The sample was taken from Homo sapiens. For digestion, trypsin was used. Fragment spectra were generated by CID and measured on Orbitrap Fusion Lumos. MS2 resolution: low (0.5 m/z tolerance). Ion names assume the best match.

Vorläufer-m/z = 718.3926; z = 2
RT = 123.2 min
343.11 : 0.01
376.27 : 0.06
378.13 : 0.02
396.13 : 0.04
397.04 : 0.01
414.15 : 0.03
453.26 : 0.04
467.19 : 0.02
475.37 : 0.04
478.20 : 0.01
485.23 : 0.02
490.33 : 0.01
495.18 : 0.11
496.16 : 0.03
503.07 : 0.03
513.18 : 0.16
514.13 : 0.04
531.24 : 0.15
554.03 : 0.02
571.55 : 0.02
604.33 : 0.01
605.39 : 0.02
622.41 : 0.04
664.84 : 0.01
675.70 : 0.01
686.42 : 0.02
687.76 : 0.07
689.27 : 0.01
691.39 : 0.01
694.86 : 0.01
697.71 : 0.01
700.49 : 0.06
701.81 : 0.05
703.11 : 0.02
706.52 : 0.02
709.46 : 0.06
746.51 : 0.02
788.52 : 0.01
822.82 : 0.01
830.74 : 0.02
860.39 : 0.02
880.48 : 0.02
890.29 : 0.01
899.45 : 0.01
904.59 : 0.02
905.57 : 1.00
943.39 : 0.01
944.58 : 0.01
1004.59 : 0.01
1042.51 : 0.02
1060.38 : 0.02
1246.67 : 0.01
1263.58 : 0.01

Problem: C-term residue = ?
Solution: That is lysine (K).

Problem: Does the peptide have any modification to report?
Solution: Yes, specifically a TMT 6/10/11-plex tag on K10.

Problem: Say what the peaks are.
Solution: y1 +K(+229.16) = 376.27 | y2 +V = 475.37 | y3 +F = 622.41 | y5 +PW = 905.57 | y5++ = 453.26 | b5 = 531.24 | b9 = 1060.38 | b4-H2O = 414.15 | b5-H2O = 513.18 | b9-H2O = 1042.51 | parent-H2O++ = 709.46

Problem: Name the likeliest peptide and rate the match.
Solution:
* ENSTVPWFVK(+229.16)	firm, 99%

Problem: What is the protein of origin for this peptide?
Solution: Rho GTPase-activating protein 15 (ARHGAP15, Q53QZ3), residues 290 to 299.

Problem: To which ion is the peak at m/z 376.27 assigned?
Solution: Peak m/z 376.27 -> y1: the last residue (K), charge 1+.

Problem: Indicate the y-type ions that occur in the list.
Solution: y1, y2, y3 and y5.

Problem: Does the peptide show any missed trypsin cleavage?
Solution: Missed sites: 0.